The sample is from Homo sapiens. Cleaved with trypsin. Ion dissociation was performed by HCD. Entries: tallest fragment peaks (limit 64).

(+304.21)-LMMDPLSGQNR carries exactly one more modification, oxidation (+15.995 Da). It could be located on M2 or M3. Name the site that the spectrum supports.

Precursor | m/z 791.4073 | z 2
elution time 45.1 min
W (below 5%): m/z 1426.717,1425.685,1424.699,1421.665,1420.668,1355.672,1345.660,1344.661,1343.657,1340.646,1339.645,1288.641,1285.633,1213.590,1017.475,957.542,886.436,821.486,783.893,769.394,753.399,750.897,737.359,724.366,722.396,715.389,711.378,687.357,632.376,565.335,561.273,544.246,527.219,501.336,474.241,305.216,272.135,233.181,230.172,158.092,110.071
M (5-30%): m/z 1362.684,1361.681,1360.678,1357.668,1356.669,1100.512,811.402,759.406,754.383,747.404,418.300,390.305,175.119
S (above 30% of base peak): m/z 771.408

The modification is assigned to M2: (+304.21)-LM(+15.99)MDPLSGQNR. A fit to b2 at 565.335 and y9 at 1017.475 is obtained with M2 and not with M3.

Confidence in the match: 0.99
Assigned peaks: y1-NH3 (158.092); y1 (175.119); y2-NH3 (272.135); whole tag (305.216); a1 (390.305); b1 (418.300); y4 (474.241); b2-CH4SO (501.336); y5-NH3 (544.246); y5 (561.273); b2 (565.335); b3-CH4SO (632.376); b4-CH4SO (747.404); y7-H2O (753.399); y7-NH3 (754.383); prec-CH4SO++ (759.406); y7 (771.408); b4 (811.402); y8 (886.436); b6-CH4SO (957.542); y9 (1017.475); y10-CH4SO (1100.512)